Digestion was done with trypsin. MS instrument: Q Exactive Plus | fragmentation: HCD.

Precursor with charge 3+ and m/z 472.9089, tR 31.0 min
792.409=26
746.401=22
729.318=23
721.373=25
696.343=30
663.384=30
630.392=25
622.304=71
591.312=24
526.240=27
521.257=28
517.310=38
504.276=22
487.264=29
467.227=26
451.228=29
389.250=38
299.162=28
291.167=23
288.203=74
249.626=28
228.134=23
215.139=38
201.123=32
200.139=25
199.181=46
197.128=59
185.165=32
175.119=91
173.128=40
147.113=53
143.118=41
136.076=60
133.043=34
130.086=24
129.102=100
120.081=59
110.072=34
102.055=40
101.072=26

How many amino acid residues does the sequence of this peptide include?
14 residues in total.

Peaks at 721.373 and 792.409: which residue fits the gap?
A residue mass of 71.037, that of alanine (A), matches the observed gap of 71.036.

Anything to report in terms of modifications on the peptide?
Modifications to report: none.

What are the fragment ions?
y1 +K at 147.113 | y3 +GS at 291.167 | y5 +TE at 521.257 | y6 +T at 622.304 | y7 +V at 721.373 | y8 +A at 792.409 | b5 at 526.240 | b7 +VA at 696.343 | y1-H2O at 129.102 | y1-NH3 at 130.086 | immonium E at 102.055 | immonium H at 110.072 | immonium F at 120.081

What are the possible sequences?
PGHSFVAVTTEGSK
Confidence in the match: firm, 99%

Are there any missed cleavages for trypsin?
No, none.

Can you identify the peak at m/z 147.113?
The ion y1 gives the peak at m/z 147.113; it corresponds to the last residue (K), charge 1+.